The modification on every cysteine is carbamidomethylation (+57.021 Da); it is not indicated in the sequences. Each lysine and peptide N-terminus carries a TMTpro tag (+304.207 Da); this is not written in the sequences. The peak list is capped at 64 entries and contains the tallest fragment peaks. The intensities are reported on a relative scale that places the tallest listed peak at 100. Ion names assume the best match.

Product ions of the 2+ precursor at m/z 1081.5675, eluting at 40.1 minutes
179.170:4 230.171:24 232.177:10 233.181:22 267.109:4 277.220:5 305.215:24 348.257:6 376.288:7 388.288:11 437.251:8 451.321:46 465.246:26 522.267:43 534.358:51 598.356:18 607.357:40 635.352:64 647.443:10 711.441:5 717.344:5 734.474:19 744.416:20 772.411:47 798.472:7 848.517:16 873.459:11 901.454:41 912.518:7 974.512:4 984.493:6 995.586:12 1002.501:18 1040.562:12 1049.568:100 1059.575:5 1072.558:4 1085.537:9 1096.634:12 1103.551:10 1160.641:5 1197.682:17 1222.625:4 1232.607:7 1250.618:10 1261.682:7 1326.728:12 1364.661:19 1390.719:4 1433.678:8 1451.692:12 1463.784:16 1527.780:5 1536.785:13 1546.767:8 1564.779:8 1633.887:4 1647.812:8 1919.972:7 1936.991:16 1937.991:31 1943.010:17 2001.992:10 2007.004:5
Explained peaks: {"int HE": 267.109, "tag ion": 305.215, "a1+": 437.251, "y1+": 451.321, "b1+": 465.246, "b2+": 522.267, "y2-CH4SO+": 534.358, "y2+": 598.356, "a3+": 607.357, "b3+": 635.352, "y3-CH4SO+": 647.443, "y3+": 711.441, "b10-H2O++": 717.344, "y4-CH4SO+": 734.474, "a4+": 744.416, "b4+": 772.411, "y4+": 798.472, "y5-CH4SO+": 848.517, "a5+": 873.459, "b5+": 901.454, "y5+": 912.518, "a6+": 974.512, "b6-H2O+": 984.493, "y6-CH4SO+": 995.586, "b6+": 1002.501, "precursor-CH4SO++": 1049.568, "y6+": 1059.575, "precursor-H2O++": 1072.558, "b7-H2O+": 1085.537, "y7-CH4SO+": 1096.634, "b7+": 1103.551, "y7+": 1160.641, "y8-CH4SO+": 1197.682, "a8+": 1222.625, "b8-H2O+": 1232.607, "b8+": 1250.618, "y8+": 1261.682, "y9-CH4SO+": 1326.728, "b9+": 1364.661, "y9+": 1390.719, "b10-H2O+": 1433.678, "b10+": 1451.692, "y10-CH4SO+": 1463.784, "y10+": 1527.780, "a11+": 1536.785, "b11-H2O+": 1546.767, "b11+": 1564.779, "y12-CH4SO+": 1633.887, "b12-CH4SO+": 1647.812}
Peptide call: CGIHETTFNSIM(ox)K
Assignment confidence: very high
PTMs: oxidation on M12; Mass error: +2.2 ppm; Explained intensity: 82%; Bond coverage: 12 of 12; Precursor neutral mass: 2161.120 Da; Peptide ends: one end was not made by the enzyme; Stretches of unproven order: none

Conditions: The specimen is from Homo sapiens. Sample details: material: cells; health: childhood B cell precursor acute lymphoblastic leukemia; extract: soluble protein after heat treatment; fraction: 55. The proteins underwent trypsin digestion. How were the spectra acquired? On Q Exactive HF, using HCD.